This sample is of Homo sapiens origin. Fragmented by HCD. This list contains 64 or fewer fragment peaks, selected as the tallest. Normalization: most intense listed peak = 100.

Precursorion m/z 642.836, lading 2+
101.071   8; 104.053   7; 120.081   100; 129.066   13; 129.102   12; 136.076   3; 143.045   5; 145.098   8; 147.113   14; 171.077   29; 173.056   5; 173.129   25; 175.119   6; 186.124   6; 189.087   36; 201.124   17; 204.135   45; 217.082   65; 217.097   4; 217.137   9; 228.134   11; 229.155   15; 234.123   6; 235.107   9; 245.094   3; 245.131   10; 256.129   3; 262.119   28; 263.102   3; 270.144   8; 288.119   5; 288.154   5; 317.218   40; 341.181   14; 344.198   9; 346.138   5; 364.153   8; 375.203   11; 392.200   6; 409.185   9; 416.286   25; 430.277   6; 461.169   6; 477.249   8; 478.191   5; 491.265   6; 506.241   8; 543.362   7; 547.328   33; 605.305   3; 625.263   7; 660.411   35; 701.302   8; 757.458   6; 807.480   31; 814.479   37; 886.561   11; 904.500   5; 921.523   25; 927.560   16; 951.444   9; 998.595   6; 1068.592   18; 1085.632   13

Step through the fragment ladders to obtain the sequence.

Given a precursor m/z of 642.836 and a charge of 2+, the neutral mass equals 1283.657 Da.

From the C-terminus, the y series, with water plus one proton (19.018) as its origin:
y1 147.113: +128.095 = K
y2 204.135: +57.022 = G
y3 317.218: +113.083 = L/I
y4 416.286: +99.068 = V
y5 547.328: +131.042 = M
y6 660.411: +113.083 = L/I
y7 807.480: +147.069 = F
y8 921.523: +114.043 = N
y9 1068.592: +147.069 = F
The whole peptide (MH+) lies 216.07 above the last y ion, matching tentatively D + T, or E + S, order unknown

In the b series, reading runs from the N-terminus and begins at a proton (1.007):
b2 217.082: +216.075 = tentatively D + T, or E + S, order unknown
b3 364.153: +147.071 = F
b4 478.191: +114.038 = N
b5 625.263: +147.072 = F

These steps get as far as [216.075 Da]FNFLMVLGK, leaving the gaps open. L = Leu or Ile.

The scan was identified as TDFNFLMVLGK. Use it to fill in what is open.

Gap 216.075 -> TD (216.075)
The whole peptide comes to 1283.658 Da, against 1283.657 measured.

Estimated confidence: 0.99
Assigned peaks:
147.113 y1 +K
204.135 y2 +G
317.218 y3 +L
416.286 y4 +V
547.328 y5 +M
660.411 y6 +L
807.480 y7 +F
921.523 y8 +N
1068.592 y9 +F
217.082 b2 +TD
364.153 b3 +F
478.191 b4 +N
625.263 b5 +F
129.102 y1-H2O
186.124 y2-H2O
904.500 y8-NH3
346.138 b3-H2O
461.169 b4-NH3
189.087 a2
217.137 LM-CO internal
234.123 FN-CO internal
235.107 DF-CO internal
245.131 LM internal
262.119 FN internal
263.102 DF internal
344.198 LMV internal
375.203 NFL internal
392.200 FLM internal
409.185 FNF internal
506.241 NFLM internal
104.053 imm M
120.081 imm F
Looks chimeric with: SLSALGDVIAALR, charge 2, m/z 643.38; its peaks: y1 175.119, b2 201.124, b3 288.154, y4 430.277, y5 543.362, y7 757.458, y8 814.479, y9 927.560, y10 998.595, y11 1085.632